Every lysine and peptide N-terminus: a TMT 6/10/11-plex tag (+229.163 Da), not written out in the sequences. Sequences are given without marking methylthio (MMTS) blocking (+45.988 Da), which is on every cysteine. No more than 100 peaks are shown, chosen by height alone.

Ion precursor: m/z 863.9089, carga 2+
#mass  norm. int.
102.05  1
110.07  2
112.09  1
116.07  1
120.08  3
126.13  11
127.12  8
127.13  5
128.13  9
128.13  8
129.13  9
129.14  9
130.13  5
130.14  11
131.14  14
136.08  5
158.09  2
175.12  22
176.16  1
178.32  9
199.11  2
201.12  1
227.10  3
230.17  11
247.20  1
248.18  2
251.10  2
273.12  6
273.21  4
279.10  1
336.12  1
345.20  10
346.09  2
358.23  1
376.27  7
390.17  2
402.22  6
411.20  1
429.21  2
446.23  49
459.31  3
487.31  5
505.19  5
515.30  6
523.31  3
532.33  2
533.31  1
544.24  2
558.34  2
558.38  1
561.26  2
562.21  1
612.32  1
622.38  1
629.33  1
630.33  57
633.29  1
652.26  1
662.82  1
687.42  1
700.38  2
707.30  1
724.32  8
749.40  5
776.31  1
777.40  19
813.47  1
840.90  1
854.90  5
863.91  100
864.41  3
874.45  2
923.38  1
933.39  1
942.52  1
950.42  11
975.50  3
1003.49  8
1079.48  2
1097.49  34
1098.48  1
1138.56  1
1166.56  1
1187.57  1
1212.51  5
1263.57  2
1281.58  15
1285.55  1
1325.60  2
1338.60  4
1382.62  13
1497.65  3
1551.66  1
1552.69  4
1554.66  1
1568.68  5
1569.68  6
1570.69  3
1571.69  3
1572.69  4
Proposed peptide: DGLDFPEYDGVDR (99%)
Modified residues: only the fixed ones; Intensity explained: 86%; Bonds covered: 11 of 12; Organism: Mus musculus; Measured neutral mass: 1725.803 Da; Specificity: one end was not made by the enzyme; Residues the ladder does not order: V11-D12
Assignments:
y(1) 175.12
y(4) 446.23
y(5) 561.26
y(6) 724.32
y(8) 950.42
y(9) 1097.49
y(10) 1212.51
y(11) 1325.60
y(12) 1382.62
b(1) 345.20
b(2) 402.22
b(3) 515.30
b(4) 630.33
b(5) 777.40
b(6) 874.45
b(7) 1003.49
b(8) 1166.56
b(9) 1281.58
b(10) 1338.60
b(12) 1552.69
y(1)-NH3 158.09
y(2)-NH3 273.12
y(4)-NH3 429.21
y(5)-NH3 544.24
y(6)-NH3 707.30
y(8)-NH3 933.39
y(9)-H2O 1079.48
b(4)-H2O 612.32
b(9)-H2O 1263.57
a(3) 487.31
a(5) 749.40
a(7) 975.50
a(8) 1138.56
parent-H2O 2+ 854.90
parent 2+ 863.91
PE-CO internal 199.11
PE internal 227.10
YD-CO internal 251.10
YD internal 279.10
YDG internal 336.12
PEY internal 390.17
PEYD internal 505.19
PEYDG internal 562.21
immonium E 102.05
immonium R-NH3 112.09
immonium F 120.08
immonium Y 136.08
tag ion 230.17
reporter 126.13
reporter 127.12
reporter 127.13
reporter 128.13
reporter 128.13
reporter 129.13
reporter 129.14
reporter 130.13
reporter 130.14
reporter 131.14
parent 2+ M+1 864.41
y(9) M+1 1098.48

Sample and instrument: Sample organism: Mus musculus. Sample conditions: strain: C57BL/6J; material: quadriceps muscle; extract: TiO2 phosphopeptide enrichment (acetyl-lysine flow-through); sex: female; mixed groups: young, aged, aged + Corylin, pooled reference. Proteolysis was carried out with trypsin. Spectra were acquired on Orbitrap Fusion Lumos.